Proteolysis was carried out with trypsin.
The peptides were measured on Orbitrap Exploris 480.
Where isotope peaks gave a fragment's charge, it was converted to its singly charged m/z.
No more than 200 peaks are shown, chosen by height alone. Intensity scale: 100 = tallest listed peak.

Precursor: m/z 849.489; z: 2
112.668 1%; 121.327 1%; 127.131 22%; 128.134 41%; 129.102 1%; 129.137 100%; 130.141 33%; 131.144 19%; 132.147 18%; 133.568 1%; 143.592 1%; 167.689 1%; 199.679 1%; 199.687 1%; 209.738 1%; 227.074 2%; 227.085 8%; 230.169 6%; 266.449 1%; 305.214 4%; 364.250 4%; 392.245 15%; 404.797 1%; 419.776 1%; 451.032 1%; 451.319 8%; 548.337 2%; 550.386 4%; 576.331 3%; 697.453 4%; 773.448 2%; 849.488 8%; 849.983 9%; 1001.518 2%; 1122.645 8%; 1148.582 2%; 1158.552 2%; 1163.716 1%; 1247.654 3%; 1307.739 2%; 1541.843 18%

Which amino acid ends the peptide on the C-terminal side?
K (lysine).

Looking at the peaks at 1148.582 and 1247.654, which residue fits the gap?
Between the peaks lies a gap of 99.072, matching valine (V), for which the residue mass is 99.068.

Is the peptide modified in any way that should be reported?
Yes. Reportable: a TMTpro tag on the N-terminus and a TMTpro tag on K11.

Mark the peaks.
451.319 y1 +K(+304.21), 550.386 y2 +V, 697.453 y3 +F, 1122.645 y8, 392.245 b1 +(+304.21)-S, 576.331 b3 +PS, 1001.518 b8, 1148.582 b9 +F, 1247.654 b10 +V, 364.250 a1, 548.337 a3, 849.488 precursor^2, 305.214 cleaved tag, 127.131 tag reporter, 128.134 tag reporter, 129.137 tag reporter, 130.141 tag reporter, 131.144 tag reporter, 132.147 tag reporter, 849.983 precursor^2+i

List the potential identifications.
(+304.21)-SPSPGAAEFVK(+304.21)
Posterior probability: 0.99

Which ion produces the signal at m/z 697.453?
m/z: 697.453 | Ion: y3 | Description: the last 3 residues (FVK), charge 1+

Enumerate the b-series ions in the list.
b1, b3, b8, b9 and b10.

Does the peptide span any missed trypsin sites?
No missed sites.